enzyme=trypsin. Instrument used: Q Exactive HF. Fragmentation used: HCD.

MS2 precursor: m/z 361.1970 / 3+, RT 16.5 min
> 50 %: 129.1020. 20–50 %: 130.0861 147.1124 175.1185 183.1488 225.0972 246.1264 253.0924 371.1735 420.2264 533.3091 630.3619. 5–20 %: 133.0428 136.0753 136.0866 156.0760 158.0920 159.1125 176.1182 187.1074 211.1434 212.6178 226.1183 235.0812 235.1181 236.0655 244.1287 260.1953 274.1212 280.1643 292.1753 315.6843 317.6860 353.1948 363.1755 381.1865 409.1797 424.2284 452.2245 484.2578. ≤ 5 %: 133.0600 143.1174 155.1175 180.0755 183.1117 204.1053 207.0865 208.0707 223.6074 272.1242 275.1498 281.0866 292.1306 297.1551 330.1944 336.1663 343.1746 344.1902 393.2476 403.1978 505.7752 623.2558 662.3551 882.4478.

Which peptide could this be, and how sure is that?
1. AKDHPIC(cam)LK, probability 99%

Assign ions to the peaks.
129.1020 y1-H2O; 130.0861 y1-NH3; 133.0428 imm. C(cam); 147.1124 y1; 183.1117 b2-NH3; 260.1953 y2; 297.1551 b3-H2O; 315.6843 y5²⁺; 371.1735 int. PIC(cam); 381.1865 int. KDH; 403.1978 y3-NH3; 420.2264 y3; 424.2284 a4; 452.2245 b4; 484.2578 int. PIC(cam)L; 505.7752 y8²⁺; 533.3091 y4; 630.3619 y5; 662.3551 b6; 882.4478 y7

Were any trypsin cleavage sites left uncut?
After K2; 1 in total.

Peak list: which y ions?
y1, y2, y3, y4, y5, y7 and y8.